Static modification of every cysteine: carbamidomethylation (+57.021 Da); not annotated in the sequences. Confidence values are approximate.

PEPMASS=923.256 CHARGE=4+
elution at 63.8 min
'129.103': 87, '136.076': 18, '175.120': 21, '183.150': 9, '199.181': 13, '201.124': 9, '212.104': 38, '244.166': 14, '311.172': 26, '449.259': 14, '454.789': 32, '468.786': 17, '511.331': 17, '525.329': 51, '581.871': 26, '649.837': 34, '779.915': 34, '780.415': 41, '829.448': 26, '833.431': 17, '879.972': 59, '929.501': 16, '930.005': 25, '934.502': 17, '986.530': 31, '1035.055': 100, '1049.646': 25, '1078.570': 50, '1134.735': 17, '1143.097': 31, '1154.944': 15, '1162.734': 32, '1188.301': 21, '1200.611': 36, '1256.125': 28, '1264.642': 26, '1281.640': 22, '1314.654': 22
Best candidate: KVEVRPQVLIQDESPNVTVFIPPRDAFTGPGQR [0.99]
PTMs: none
Theoretical neutral mass: 3688.9689 Da
Intensity explained: 76%
Backbone bonds with an ion: 16 of 32
Neutral mass: 3688.995 Da
Stretches of unproven order: K1-V2, E3-V8, F20-I21, P22-D25, A26-Q32
Peaks accounted for: y1+ at 175.120 | y8+ at 833.431 | y12++ at 649.837 | y14++ at 779.915 | y15++ at 829.448 | y16++ at 879.972 | y17++ at 929.501 | y18++ at 986.530 | y19++ at 1035.055 | y20++ at 1078.570 | y21++ at 1143.097 | y22++ at 1200.611 | y23++ at 1264.642 | y31+++ at 1154.944 | b8++ at 468.786 | b9+ at 1049.646 | b9++ at 525.329 | b10+ at 1162.734 | b10++ at 581.871 | y12-NH3+ at 1281.640 | y23-NH3++ at 1256.125 | a10+ at 1134.735 | int. VT at 201.124 | int. PN at 212.104 | int. PNV at 311.172 | y14++ isotope at 780.415 | y17++ isotope at 930.005

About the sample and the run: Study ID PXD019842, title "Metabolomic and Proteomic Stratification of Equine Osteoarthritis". Organism of origin: Equus caballus. Recorded for this sample: material: synovial fluid; extract: ProteoMiner depleted. The peptides come from proteins digested with trypsin. Mass spectrometer used: Q Exactive.